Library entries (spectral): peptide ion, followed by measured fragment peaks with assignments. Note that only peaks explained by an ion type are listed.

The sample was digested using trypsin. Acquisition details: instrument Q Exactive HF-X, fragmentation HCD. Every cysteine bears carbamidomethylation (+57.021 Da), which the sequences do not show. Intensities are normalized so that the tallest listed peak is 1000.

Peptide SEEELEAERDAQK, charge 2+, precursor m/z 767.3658
715.339 (1000) = y12-NH3++
129.104 (853) = y1-H2O+
147.115 (798) = y1+
946.476 (618) = y8+
217.084 (575) = b2+
659.327 (571) = y11++
817.431 (480) = y7+
475.174 (433) = b4+
346.129 (388) = b3+
189.090 (353) = a2+
758.855 (352) = parent-NH3++
1387.609 (320) = b12+
1059.555 (309) = y9+
130.088 (307) = y1-NH3+
346.213 (301) = y3+
723.841 (296) = y12++
530.284 (197) = y9++
746.389 (193) = y6+
617.346 (189) = y5+
1317.649 (167) = y11+
595.309 (150) = y10++ iso1
101.072 (139) = immonium Q
588.259 (135) = b5+
800.400 (134) = y7-NH3+
258.150 (128) = y2-NH3+
594.803 (120) = y10++
714.841 (119) = y12-H2O++
650.818 (109) = y11-NH3++
Est. probability: 99%